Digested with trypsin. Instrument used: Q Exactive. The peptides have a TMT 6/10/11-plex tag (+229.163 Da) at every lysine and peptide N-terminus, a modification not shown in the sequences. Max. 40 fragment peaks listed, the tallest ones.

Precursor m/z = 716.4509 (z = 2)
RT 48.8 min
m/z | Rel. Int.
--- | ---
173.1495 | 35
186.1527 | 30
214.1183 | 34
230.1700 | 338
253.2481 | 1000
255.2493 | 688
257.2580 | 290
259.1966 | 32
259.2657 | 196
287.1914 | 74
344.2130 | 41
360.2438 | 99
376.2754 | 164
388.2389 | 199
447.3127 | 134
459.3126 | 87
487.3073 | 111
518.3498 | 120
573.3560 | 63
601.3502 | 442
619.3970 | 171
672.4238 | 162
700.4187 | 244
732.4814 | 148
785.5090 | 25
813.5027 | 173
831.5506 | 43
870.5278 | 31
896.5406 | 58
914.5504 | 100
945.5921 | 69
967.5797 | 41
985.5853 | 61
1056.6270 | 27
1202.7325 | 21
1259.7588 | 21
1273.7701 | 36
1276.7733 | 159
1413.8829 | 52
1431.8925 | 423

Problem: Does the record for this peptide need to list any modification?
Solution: No, none.

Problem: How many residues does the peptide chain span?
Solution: The peptide has 10 residues.

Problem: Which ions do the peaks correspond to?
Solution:
376.2754  y1+ +K
447.3127  y2+ +A
518.3498  y3+ +A
619.3970  y4+ +T
732.4814  y5+ +L
831.5506  y6+ +V
945.5921  y7+ +N
573.3560  y9++ +TV
287.1914  b1+ +G
388.2389  b2+ +T
487.3073  b3+ +V
601.3502  b4+ +N
700.4187  b5+ +V
813.5027  b6+ +L
914.5504  b7+ +T
985.5853  b8+ +A
1056.6270  b9+ +A
896.5406  b7-H2O+
967.5797  b8-H2O+
259.1966  a1+
360.2438  a2+
459.3126  a3+
672.4238  a5+
785.5090  a6+
1431.8925  precursor+
214.1183  int(VN)
230.1700  whole tag

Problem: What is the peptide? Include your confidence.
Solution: GTVNVLTAAK
Confidence in the match: secure
Also possible: none

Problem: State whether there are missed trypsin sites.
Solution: The peptide contains none.

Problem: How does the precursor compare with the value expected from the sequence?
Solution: From the calculated m/z, 716.4504, an error of +0.7 ppm follows.

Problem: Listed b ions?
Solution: b1, b2, b3, b4, b5, b6, b7, b8 and b9.

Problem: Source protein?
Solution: NAD-dependent epimerase/dehydratase domain-containing protein (KIW84_063590, A0A9D4W9Y0, Pisum sativum), residues 126 to 135.